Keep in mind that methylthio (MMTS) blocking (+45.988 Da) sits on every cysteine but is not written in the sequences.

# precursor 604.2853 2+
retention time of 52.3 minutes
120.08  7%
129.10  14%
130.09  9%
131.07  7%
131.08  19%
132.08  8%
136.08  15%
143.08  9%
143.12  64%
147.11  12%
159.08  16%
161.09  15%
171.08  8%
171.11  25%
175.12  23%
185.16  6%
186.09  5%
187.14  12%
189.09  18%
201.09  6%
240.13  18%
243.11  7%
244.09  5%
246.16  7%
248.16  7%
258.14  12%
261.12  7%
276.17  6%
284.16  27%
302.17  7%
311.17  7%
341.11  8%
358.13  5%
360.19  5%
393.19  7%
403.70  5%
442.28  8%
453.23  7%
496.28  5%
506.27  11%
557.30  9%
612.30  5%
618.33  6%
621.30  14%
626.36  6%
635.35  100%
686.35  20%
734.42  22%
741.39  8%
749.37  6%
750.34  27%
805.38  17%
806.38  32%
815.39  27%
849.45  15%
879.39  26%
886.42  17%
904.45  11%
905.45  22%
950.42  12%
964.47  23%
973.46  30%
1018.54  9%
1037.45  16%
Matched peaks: [(143.12, "a2"), (171.11, "b2"), (175.12, "y1"), (240.13, "b3-H2O"), (246.16, "y2"), (258.14, "b3"), (311.17, "b4-H2O"), (393.19, "y3"), (442.28, "y4-CH4SO"), (506.27, "y4"), (557.30, "y5-CH4SO"), (621.30, "y5"), (686.35, "y6-CH4SO"), (750.34, "y6"), (815.39, "y7-CH4SO"), (879.39, "y7"), (886.42, "y8-CH4SO"), (950.42, "y8"), (973.46, "y9-CH4SO"), (1037.45, "y9")]
Peptide: GLSAEEDLM[Oxidation]AR (confidence 99%)
Modifications: oxidation on M9
Formula: C48H82N14O20S
Precursor error: +0.8 ppm
Matched intensity: 40%
Precursor neutral mass: 1206.556 Da
Order not fixed by the main ion series: G1-L2
Likely also present: STLVGHDTFTK [z=2] - y1 147.11, b2 189.09, y2 248.16, b3 302.17, y4 496.28, y7 805.38, y8 904.45

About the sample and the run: The origin of the sample is Marchantia polymorpha. Enzyme: trypsin. Fragmentation: HCD; instrument: Orbitrap Exploris 480.